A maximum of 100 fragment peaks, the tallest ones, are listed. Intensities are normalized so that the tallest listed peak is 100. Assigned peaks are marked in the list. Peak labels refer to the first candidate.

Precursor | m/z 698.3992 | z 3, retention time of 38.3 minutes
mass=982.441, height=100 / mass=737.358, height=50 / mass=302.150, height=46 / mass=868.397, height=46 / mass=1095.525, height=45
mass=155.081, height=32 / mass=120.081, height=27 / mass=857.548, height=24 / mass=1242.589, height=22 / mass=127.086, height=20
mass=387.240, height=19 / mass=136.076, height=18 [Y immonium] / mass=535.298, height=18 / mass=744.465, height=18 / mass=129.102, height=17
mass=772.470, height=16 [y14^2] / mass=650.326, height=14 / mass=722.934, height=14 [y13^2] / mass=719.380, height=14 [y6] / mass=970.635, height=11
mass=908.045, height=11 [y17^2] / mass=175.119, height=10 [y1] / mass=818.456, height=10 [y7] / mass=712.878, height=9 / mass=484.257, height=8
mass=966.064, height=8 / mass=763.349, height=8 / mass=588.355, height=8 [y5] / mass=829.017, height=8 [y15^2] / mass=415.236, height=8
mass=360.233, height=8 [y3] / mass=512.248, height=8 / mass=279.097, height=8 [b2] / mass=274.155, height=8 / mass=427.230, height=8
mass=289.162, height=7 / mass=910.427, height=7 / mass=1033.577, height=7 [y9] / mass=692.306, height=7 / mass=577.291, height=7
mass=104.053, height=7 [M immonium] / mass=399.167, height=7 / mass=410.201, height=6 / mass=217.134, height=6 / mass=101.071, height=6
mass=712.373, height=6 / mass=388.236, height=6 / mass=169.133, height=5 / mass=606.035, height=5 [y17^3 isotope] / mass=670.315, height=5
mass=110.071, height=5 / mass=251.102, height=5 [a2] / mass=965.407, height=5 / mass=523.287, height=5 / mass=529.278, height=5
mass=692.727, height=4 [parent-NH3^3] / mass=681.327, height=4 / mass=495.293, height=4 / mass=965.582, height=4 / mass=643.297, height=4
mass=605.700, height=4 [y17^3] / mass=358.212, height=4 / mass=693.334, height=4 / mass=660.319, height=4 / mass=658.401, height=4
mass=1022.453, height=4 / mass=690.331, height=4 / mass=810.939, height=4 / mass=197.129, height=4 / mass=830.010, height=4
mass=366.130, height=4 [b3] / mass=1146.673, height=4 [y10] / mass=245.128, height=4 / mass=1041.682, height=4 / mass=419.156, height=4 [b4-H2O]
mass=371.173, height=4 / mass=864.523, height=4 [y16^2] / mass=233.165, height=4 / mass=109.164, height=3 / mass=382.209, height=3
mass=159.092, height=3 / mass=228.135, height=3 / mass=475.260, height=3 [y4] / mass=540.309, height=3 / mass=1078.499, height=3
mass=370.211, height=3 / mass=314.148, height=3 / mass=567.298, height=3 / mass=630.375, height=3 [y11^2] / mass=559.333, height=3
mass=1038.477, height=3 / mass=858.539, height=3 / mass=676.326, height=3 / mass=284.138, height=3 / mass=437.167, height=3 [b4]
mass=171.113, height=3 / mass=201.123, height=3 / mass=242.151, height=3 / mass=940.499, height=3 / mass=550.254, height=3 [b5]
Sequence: YDSALVGKLISKVMLDGKR
Conf.: secure
Modified residues: none; Theoretical neutral mass: 2092.1714 Da; Share of listed intensity explained: 19%; Bonds covered: 14 of 18; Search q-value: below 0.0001; Source protein: Small ribosomal subunit protein uS7 (rpsG, B2UMU3); Location: 18-36; Stretches of unproven order: Y1-D2, G7-K8, S11-K12, G17-K18
Likely also present: GPFLNMSDFVNR (2+, m/z 698.84): 155.081 is b2, 289.162 is y2, 302.150 is b3, 415.236 is b4, 529.278 is b5, 535.298 is y4, 650.326 is y5, 660.319 is b6, 737.358 is y6, 868.397 is y7, 982.441 is y8, 1095.525 is y9, 1242.589 is y10

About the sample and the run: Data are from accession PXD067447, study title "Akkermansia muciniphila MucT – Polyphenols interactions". Organism: Akkermansia muciniphila ATCC BAA-835. The sample: strain: MucT (ATCC BAA-835); material: cells; medium: basal medium; treatment: vehicle control; time: 12 h. The protein sample was treated with trypsin for digestion. Instrument = Orbitrap Exploris 480; fragmentation = HCD.